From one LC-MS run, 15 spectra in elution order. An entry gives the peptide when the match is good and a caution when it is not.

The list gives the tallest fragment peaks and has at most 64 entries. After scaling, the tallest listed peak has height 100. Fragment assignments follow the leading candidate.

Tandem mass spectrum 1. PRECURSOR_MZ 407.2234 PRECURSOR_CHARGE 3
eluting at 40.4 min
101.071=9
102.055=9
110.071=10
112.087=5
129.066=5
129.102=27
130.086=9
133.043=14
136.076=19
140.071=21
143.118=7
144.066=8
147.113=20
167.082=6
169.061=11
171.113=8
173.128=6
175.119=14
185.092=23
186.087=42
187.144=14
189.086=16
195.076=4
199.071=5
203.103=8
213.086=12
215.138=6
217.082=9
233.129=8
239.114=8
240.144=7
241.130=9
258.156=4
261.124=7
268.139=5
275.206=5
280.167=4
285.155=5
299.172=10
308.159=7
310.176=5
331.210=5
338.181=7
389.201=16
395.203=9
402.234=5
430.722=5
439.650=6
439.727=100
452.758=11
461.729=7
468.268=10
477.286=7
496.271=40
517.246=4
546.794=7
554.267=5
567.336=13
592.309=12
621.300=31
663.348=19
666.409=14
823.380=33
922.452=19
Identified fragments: 175.119 y(1) +R; 331.210 y(3) +GV; 468.268 y(4) +H; 567.336 y(5) +V; 666.409 y(6) +V; 402.234 y(7) 2+ +H; 452.758 y(8) 2+ +T; 217.082 b(2) +DT; 199.071 b(2)-H2O; 189.086 a(2); 110.071 imm. H; 112.087 imm. R-NH3
Best hit: DTVTHVVHGVR - 0.90
Modifications: none | Share of listed intensity explained: 15% | Order not fixed by the main ion series: D1-T2, G9-V10

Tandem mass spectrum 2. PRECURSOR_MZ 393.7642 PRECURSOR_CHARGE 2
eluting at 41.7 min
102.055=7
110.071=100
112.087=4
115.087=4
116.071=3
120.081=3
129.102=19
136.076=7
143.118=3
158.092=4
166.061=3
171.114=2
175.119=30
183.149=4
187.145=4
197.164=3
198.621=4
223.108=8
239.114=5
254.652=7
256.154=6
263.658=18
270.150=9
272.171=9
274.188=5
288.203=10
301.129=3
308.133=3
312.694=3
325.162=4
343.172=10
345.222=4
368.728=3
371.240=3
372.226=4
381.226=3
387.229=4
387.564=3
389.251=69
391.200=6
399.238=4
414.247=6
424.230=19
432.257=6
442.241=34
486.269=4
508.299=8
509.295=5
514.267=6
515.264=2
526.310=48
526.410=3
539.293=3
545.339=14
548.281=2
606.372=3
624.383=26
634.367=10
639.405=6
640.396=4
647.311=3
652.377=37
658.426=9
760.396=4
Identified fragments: 175.119 y(1) +R; 274.188 y(2) +V; 345.222 y(3) +A; 432.257 y(4) +S; 545.339 y(5) +L; 658.426 y(6) +L; 158.092 y(1)-NH3; 414.247 y(4)-H2O; 112.087 imm. R-NH3
Best hit: KLLSAVR - 0.90
Modifications: none | Share of listed intensity explained: 12% | Order not fixed by the main ion series: none
Likely also present: EGRVPLHTLR (3+, m/z 393.23): 288.203 y(2); 343.172 b(3); 389.251 y(3); 442.241 b(4); 526.310 y(4); 539.293 b(5); 652.377 b(6)

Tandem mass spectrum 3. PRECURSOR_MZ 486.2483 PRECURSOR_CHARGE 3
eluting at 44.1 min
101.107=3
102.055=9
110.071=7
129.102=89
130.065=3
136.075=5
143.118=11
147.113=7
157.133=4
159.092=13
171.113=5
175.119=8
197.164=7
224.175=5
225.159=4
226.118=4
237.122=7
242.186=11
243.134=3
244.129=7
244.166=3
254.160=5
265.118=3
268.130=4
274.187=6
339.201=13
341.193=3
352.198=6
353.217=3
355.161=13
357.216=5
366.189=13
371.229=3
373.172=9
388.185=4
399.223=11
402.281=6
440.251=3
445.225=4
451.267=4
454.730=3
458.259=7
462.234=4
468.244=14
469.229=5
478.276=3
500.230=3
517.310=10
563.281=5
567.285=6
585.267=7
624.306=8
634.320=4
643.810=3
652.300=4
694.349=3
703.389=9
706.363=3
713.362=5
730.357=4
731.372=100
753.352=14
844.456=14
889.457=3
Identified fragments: -
Best hit: no reliable match
Seems to contain ions of: KLPATWEK (2+, m/z 486.78): 147.113 y(1); 242.186 b(2); 462.234 y(3); 563.281 y(4); 634.320 y(5); 731.372 y(6); 844.456 y(7)

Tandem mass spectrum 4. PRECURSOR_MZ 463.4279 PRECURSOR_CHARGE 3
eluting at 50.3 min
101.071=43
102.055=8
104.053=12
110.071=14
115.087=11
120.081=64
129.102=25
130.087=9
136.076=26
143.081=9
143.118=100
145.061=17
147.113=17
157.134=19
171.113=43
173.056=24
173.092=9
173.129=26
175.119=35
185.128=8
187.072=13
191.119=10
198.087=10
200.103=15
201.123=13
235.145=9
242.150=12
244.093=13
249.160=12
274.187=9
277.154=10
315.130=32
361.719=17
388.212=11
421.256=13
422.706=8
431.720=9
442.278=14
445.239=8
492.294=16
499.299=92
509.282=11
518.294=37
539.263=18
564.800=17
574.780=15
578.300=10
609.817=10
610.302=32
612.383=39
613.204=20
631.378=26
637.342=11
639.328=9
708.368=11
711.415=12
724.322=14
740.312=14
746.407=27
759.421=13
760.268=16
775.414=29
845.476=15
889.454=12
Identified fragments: -
Best hit: no peptide assigned

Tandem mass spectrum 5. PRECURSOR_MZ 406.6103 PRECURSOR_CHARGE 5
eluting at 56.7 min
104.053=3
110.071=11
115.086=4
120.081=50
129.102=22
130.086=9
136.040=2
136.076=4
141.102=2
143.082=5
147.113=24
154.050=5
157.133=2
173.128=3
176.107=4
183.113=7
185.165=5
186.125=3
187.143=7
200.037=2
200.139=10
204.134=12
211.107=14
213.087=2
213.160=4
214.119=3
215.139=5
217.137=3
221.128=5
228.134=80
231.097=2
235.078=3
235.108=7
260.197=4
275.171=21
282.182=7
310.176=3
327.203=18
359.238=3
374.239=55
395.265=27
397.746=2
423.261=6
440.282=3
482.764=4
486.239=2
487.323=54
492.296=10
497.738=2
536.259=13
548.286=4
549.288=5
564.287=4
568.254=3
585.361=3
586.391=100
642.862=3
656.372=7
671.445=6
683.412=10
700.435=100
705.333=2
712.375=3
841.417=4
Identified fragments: 147.113 y(1) +K; 260.197 y(2) +I; 187.143 y(3) 2+ +I; 585.361 y(5) +PD; 482.764 y(10) 2+; 215.139 b(2) +TI; 497.738 b(9) 2+; 129.102 y(1)-H2O; 130.086 y(1)-NH3; 110.071 imm. H; 120.081 imm. F
Best hit: TIHAFHTEGAGGGHAPDIIK - 0.90
Modifications: none | Share of listed intensity explained: 17% | Order not fixed by the main ion series: T1-I2, H3-G9, G11-A15, P16-D17
Likely also present: INVIVAGK (2+, m/z 407.26): 204.134 y(2); 228.134 b(2); 275.171 y(3); 327.203 b(3); 374.239 y(4); 487.323 y(5); 586.391 y(6); 700.435 y(7)

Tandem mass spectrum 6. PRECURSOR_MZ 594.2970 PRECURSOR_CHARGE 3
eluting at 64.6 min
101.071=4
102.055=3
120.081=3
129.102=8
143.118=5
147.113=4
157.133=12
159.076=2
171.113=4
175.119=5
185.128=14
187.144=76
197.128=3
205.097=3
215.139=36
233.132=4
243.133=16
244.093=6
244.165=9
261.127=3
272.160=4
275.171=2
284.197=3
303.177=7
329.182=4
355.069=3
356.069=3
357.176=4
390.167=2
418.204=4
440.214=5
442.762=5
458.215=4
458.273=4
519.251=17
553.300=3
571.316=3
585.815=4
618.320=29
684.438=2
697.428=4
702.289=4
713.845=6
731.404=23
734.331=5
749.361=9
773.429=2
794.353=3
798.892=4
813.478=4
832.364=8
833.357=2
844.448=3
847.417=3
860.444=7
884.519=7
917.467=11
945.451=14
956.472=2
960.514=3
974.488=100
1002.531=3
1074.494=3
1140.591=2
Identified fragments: -
Best hit: not identified
Seems to contain ions of: TLGGEIVTDAGR (2+, m/z 594.82): 175.119 y(1); 215.139 b(2); 272.160 b(3); 303.177 y(3); 329.182 b(4); 418.204 y(4); 519.251 y(5); 618.320 y(6); 731.404 y(7); 860.444 y(8); 917.467 y(9); 974.488 y(10)

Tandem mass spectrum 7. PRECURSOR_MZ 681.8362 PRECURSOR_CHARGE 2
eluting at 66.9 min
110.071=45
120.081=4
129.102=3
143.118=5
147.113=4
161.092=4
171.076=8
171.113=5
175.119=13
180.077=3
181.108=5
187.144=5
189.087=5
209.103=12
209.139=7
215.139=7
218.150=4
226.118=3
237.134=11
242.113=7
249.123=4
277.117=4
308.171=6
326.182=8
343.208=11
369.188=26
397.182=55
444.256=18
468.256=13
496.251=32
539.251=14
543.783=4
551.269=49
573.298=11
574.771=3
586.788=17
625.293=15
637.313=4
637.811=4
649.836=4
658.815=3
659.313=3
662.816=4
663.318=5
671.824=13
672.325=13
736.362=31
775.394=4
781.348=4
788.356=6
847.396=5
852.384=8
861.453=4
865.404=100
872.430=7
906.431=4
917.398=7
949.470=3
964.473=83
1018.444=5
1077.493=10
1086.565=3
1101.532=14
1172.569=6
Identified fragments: 175.119 y(1) +R; 781.348 y(7); 852.384 y(8) +A; 1077.493 y(10) +PQ; 539.251 y(10) 2+; 574.771 y(11) 2+ +A; 215.139 b(2) +TL; 187.144 a(2); 120.081 imm. F
Best hit: TLAPQASFDDAAR - 0.50

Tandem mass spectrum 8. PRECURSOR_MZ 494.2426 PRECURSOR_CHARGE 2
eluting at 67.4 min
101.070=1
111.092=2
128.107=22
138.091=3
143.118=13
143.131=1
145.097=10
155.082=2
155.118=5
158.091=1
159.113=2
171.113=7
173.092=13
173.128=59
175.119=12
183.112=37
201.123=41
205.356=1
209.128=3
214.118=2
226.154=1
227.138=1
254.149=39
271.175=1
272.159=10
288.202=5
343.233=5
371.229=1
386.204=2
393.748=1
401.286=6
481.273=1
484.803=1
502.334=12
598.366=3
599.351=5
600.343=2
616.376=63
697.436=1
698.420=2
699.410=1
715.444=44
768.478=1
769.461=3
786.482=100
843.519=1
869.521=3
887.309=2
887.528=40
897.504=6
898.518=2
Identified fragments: -
Best hit: unassigned
Seems to contain ions of: VTAVNTLLR (2+, m/z 493.80): 175.119 y(1); 201.123 b(2); 272.159 b(3); 288.202 y(2); 371.229 b(4); 401.286 y(3); 502.334 y(4); 616.376 y(5); 715.444 y(6); 786.482 y(7); 887.528 y(8)

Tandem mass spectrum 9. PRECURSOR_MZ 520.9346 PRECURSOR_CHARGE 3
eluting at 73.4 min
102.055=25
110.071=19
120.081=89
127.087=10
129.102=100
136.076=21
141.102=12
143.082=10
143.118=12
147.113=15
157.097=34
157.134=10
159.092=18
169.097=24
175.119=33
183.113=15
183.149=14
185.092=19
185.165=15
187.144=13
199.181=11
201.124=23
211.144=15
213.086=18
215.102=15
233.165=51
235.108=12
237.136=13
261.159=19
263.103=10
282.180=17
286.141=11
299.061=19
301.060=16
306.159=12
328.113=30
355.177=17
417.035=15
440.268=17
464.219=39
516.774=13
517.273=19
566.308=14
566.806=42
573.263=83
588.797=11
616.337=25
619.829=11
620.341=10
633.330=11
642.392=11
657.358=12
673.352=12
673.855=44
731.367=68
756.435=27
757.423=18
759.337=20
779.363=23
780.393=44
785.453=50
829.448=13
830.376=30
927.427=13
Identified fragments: 147.113 y(1) +K; 785.453 y(7); 588.797 y(10) 2+ +DFE; 157.097 b(2) +GV; 286.141 b(3) +E; 129.102 a(2); 102.055 imm. E; 120.081 imm. F
Best hit: GVEVDFEPQLGKDK - 0.60
Likely also present: LPAWPGEDR (2+, m/z 520.76): 175.119 y(1); 211.144 b(2); 282.180 b(3); 573.263 y(5); 830.376 y(7); 927.427 y(8)

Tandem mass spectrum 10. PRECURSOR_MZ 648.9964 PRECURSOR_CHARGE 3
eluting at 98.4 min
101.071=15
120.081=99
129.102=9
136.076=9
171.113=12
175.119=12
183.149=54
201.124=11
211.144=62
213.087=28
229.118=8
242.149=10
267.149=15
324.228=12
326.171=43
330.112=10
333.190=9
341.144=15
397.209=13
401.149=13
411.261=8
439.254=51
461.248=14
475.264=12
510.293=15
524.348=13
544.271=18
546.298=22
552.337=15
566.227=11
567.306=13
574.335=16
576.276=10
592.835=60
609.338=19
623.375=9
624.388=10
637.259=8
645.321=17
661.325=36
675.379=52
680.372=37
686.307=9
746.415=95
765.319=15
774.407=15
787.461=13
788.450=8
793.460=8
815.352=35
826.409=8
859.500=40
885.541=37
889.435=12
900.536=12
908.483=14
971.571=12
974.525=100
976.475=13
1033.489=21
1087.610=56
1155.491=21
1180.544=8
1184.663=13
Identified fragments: -
Best hit: no confident match
Seems to contain ions of: LPIDIATLQTGR (2+, m/z 649.38): 175.119 y(1); 211.144 b(2); 324.228 b(3); 333.190 y(3); 439.254 b(4); 461.248 y(4); 552.337 b(5); 574.335 y(5); 623.375 b(6); 675.379 y(6); 746.415 y(7); 859.500 y(8); 974.525 y(9); 1087.610 y(10); 1184.663 y(11)

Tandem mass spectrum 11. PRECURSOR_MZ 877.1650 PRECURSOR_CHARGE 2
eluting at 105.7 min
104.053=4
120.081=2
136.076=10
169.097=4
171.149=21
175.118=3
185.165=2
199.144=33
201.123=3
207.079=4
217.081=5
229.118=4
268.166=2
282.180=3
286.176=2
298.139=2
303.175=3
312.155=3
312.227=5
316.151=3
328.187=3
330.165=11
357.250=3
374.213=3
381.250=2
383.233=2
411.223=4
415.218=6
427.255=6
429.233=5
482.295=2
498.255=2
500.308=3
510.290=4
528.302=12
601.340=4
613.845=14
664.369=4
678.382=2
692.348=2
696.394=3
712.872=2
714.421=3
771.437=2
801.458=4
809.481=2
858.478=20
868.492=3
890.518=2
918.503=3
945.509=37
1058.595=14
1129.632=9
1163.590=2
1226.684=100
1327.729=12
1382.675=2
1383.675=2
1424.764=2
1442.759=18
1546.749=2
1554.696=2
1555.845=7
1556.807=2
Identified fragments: -
Best hit: none found
Seems to contain ions of: VVIDTPALSGSINLAGAR (2+, m/z 877.50): 175.118 y(1); 199.144 b(2); 312.227 b(3); 374.213 y(4); 427.255 b(4); 528.302 b(5); 601.340 y(6); 696.394 b(7); 714.421 y(7); 801.458 y(8); 809.481 b(8); 858.478 y(9); 945.509 y(10); 1058.595 y(11); 1129.632 y(12); 1226.684 y(13); 1327.729 y(14); 1442.759 y(15); 1555.845 y(16)

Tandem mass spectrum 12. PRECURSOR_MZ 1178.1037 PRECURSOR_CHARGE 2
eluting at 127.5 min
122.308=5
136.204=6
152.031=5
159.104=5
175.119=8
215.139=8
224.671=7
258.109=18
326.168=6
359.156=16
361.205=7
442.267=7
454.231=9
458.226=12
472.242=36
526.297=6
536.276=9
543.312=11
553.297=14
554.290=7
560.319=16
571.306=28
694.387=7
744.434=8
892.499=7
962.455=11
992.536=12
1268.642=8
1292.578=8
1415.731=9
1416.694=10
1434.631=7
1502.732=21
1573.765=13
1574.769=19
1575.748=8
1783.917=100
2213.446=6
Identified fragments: 175.119 y(1) +R; 560.319 y(5); 744.434 y(7) +AL; 1268.642 y(11); 1502.732 y(13) +SF; 1573.765 y(14) +A; 1783.917 y(16) +PI; 215.139 b(2) +LT; 472.242 b(4) +EQ; 571.306 b(5) +V; 326.168 b(3)-H2O; 454.231 b(4)-H2O; 553.297 b(5)-H2O; 554.290 b(5)-NH3; 543.312 a(5); 258.109 int EQ; 359.156 int TEQ; 458.226 int TEQV; 1574.769 y(14) isotope
Best hit: LTEQVPIASFDDFFALGSLQR picked at isotope +1 - 0.90
Modifications: none | Share of listed intensity explained: 71% | Order not fixed by the main ion series: L1-T2, E3-Q4, P6-I7, S9-F10, D11-F14, A15-L16, G17-Q20

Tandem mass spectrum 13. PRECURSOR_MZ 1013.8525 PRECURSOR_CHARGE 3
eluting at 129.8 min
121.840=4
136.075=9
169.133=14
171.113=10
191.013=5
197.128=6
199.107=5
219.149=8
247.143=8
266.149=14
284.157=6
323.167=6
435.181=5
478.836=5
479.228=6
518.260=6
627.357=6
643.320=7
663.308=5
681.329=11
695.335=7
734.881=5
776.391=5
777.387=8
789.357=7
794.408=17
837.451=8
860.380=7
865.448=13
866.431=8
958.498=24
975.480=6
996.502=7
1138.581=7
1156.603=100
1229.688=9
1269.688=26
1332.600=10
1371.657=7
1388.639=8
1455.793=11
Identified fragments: 627.357 y(5); 958.498 y(8) +PAY; 1156.603 y(10) +PT; 1269.688 y(11) +L; 1455.793 y(13) +SV; 247.143 b(2) +VF; 681.329 b(6); 794.408 b(7) +L; 865.448 b(8) +A; 1388.639 b(13); 1138.581 y(10)-H2O; 663.308 b(6)-H2O; 776.391 b(7)-H2O; 219.149 a(2); 837.451 a(8); 169.133 int PV-CO; 171.113 int GL; 197.128 int PV; 199.107 int PT; 479.228 int PAYF; 136.075 imm. Y
Best hit: VFTDFALASDTYGPVSVLPTPAYFYGLK - 0.90
Modifications: none | Share of listed intensity explained: 69% | Order not fixed by the main ion series: V1-F2, T3-A6, S9-G13, P14-V15, S16-V17, P19-T20, P21-Y23, F24-K28

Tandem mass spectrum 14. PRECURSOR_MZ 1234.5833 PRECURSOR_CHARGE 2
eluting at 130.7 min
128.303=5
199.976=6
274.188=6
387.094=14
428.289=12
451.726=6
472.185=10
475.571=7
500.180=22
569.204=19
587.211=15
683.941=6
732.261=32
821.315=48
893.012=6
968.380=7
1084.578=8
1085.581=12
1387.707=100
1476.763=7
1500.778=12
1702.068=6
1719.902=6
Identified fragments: 274.188 y(2) +VR; 1387.707 y(13); 1500.778 y(14) +I; 387.094 b(3) +(pyro)-QC(cam)D; 500.180 b(4) +L; 587.211 b(5) +S; 821.315 b(7) +YA; 968.380 b(8) +F; 569.204 b(5)-H2O; 732.261 b(6)-H2O; 472.185 a(4)
Best hit: (pyro)-QC(cam)DLSYAFIPVTADTITEADVR - 0.90
Modifications: cyclisation to pyroglutamate on the N-terminus and carbamidomethylation on C2 | Share of listed intensity explained: 76% | Order not fixed by the main ion series: Q1-D3, Y6-A7, P10-D20, V21-R22

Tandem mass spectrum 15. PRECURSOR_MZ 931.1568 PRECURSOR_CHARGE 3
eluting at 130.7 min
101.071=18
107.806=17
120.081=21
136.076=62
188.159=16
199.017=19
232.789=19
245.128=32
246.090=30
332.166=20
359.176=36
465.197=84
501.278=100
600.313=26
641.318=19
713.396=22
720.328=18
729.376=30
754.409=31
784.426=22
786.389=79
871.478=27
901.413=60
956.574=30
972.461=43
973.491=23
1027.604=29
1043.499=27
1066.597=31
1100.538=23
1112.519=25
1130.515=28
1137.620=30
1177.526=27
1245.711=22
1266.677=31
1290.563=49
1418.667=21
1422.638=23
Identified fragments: 754.409 y(6); 1066.597 y(9) +AQL; 1137.620 y(10) +A; 1266.677 y(11) +E; 713.396 b(7); 784.426 b(8) +A; 101.071 imm. Q; 120.081 imm. F
Best hit: LSQEAALASGASTPLGAEAAQLFALFEK - 0.60
Likely also present: NM(ox)ITGAAQMDGAILVC(cam)SAADGPMPQTR (3+, m/z 931.43): 501.278 y(4); 729.376 y(6); 972.461 y(9); 1043.499 y(10); 1290.563 y(12)

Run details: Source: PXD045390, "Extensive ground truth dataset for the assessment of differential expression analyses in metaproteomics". A ground-truth metaproteomics dataset built to benchmark statistical methods for differential protein abundance. Six microbes were grown in biological quadruplicate under one or two conditions (temperature, light, medium, or closely related strains) and their peptides were mixed at defined ratios into three background matrices (mouse feces, sterile corn root, gnotobiotic mouse feces), giving 13 mixes of different complexity in quadruplicate; pure cultures were also measured. The digest was prepared with trypsin. MS2 spectra: HCD, acquired on Orbitrap Exploris 480.